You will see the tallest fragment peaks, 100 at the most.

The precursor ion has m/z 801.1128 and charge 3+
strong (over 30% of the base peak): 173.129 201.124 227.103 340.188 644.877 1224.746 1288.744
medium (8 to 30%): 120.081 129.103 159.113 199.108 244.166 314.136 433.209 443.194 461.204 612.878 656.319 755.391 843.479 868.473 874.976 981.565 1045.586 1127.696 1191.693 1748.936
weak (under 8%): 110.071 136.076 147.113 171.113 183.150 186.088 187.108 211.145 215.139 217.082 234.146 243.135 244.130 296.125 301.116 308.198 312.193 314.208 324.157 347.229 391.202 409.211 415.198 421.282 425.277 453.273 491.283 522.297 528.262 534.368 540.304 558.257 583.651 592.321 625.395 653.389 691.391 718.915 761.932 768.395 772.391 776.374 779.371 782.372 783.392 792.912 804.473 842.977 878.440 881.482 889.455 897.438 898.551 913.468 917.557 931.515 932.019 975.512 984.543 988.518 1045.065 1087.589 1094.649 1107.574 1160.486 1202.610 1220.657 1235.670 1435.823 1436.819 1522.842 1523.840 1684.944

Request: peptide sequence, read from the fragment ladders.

Precursor: m/z 801.1128; charge: 3+; neutral mass: 2400.317 Da.

y series, C-terminal end first, starting from the mass of water plus a proton (19.018):
y1 147.113: +128.095 = K
y2 244.166: +97.053 = P
y3 391.202: +147.036 = M(+15.99)
y4 528.262: +137.060 = H
y5 656.319: +128.057 = Q
y6 755.391: +99.072 = V
y7 868.473: +113.082 = L/I
y8 981.565: +113.092 = L/I
y9 1094.649: +113.084 = L/I
y10 1191.693: +97.044 = P
y11 1288.744: +97.051 = P
y12 1435.823: +147.079 = F
y13 1522.842: +87.019 = S
y15 1748.936: +226.094 = perhaps E + P (order unknown)
From the last y ion to the intact peptide (MH+): 652.39 = a gap that this step does not resolve

b ions in order from the N-terminus, measured from a proton (1.007):
b2 201.124: +200.117 = perhaps L/I + S, or T + V (order unknown)
b3 314.208: +113.084 = L/I
b5 540.304: +226.096 = perhaps E + P (order unknown)
b6 653.389: +113.085 = L/I

Together the steps give <200.117>L<226.096>L<226.094>SFPPLLLVQHM[Oxidation]PK, with each open stretch written as its mass. Any L could be I.

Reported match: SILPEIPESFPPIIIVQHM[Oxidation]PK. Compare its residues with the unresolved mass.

200.117: SI, 200.116 by calculation
226.096: PE, 226.095 by calculation
226.094: PE, 226.095 by calculation
Its calculated mass is 2400.313 Da, and the precursor gives 2400.317.

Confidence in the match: 99%
Annotated peaks:
147.11 y1+
244.17 y2+
391.20 y3+
528.26 y4+
656.32 y5+
755.39 y6+
868.47 y7+
981.57 y8+
491.28 y8++
1094.65 y9+
1191.69 y10+
1288.74 y11+
644.88 y11++
1435.82 y12+
1522.84 y13+
761.93 y13++
1748.94 y15+
874.98 y15++
931.52 y16++
201.12 b2+
314.21 b3+
540.30 b5+
653.39 b6+
129.10 y1-H2O+
592.32 y5-CH4SO+
691.39 y6-CH4SO+
804.47 y7-CH4SO+
917.56 y8-CH4SO+
1127.70 y10-CH4SO+
1224.75 y11-CH4SO+
612.88 y11-CH4SO++
1684.94 y15-CH4SO+
842.98 y15-CH4SO++
522.30 b5-H2O+
173.13 a2+
625.40 a6+
296.13 int PES-H2O
308.20 int PPI
314.14 int PES
340.19 int LPE
421.28 int PPII
453.27 int ILPE
461.20 int PESF
534.37 int PPIII
558.26 int PESFP
110.07 Imm-H
120.08 Imm-F
843.48 y15-CH4SO++ isotope
932.02 y16++ isotope
1436.82 y12+ isotope
1523.84 y13+ isotope